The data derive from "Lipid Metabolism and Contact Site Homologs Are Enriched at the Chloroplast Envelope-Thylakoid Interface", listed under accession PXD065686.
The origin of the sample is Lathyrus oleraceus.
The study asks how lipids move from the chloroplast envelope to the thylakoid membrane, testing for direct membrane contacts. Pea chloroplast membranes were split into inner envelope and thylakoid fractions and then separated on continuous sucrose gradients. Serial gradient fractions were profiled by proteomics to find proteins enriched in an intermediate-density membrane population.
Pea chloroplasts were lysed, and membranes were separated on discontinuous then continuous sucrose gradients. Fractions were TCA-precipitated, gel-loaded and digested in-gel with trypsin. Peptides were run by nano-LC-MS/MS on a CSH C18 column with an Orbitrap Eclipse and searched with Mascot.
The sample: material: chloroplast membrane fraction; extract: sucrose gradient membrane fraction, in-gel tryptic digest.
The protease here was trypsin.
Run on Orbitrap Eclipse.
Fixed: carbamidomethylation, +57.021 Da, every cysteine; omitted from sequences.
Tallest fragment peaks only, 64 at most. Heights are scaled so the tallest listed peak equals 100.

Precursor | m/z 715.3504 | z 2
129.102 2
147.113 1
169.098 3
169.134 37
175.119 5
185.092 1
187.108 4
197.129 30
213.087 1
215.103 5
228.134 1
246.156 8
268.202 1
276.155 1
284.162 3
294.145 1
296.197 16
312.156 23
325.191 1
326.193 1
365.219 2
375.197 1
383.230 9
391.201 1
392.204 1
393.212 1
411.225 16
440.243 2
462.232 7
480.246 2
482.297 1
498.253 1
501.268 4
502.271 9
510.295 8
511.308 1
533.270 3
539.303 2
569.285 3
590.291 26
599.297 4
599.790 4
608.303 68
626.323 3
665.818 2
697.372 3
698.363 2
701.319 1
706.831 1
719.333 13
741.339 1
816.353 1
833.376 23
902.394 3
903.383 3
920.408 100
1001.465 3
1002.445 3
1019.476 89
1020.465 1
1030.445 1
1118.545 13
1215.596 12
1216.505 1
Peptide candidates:
- VDPVVSNEGASEAR | 99%
Modified residues: none; Formula: C58H96N18O24; Mass error: +1.2 ppm; Cleavages seen: 13 of 13; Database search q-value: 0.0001; Source protein: Ascorbate transporter (KIW84_033599, A0A9D4XX09); Order not fixed by the main ion series: none
What each peak is:
129.102 2 unassigned
147.113 1 unassigned
169.098 3 unassigned
169.134 37 int. PV-CO
175.119 5 y1+
185.092 1 int. DP-CO
187.108 4 a2+
197.129 30 int. PV
213.087 1 int. DP
215.103 5 b2+
228.134 1 unassigned
246.156 8 y2+
268.202 1 unassigned
276.155 1 unassigned
284.162 3 a3+
294.145 1 b3-H2O+
296.197 16 int. PVV
312.156 23 b3+
325.191 1 unassigned
326.193 1 unassigned
365.219 2 unassigned
375.197 1 y3+
383.230 9 a4+
391.201 1 unassigned
392.204 1 unassigned
393.212 1 b4-H2O+
411.225 16 b4+
440.243 2 unassigned
462.232 7 y4+
480.246 2 unassigned
482.297 1 a5+
498.253 1 unassigned
501.268 4 unassigned
502.271 9 unassigned
510.295 8 b5+
511.308 1 unassigned
533.270 3 y5+
539.303 2 unassigned
569.285 3 unassigned
590.291 26 y6+
599.297 4 y12-H2O++
599.790 4 y12-NH3++
608.303 68 y12++
626.323 3 unassigned
665.818 2 y13++
697.372 3 unassigned
698.363 2 unassigned
701.319 1 y7-H2O+
706.831 1 parent-NH3++
719.333 13 y7+
741.339 1 unassigned
816.353 1 y8-NH3+
833.376 23 y8+
902.394 3 y9-H2O+
903.383 3 y9-NH3+
920.408 100 y9+
1001.465 3 y10-H2O+
1002.445 3 y10-NH3+
1019.476 89 y10+
1020.465 1 unassigned
1030.445 1 unassigned
1118.545 13 y11+
1215.596 12 y12+
1216.505 1 unassigned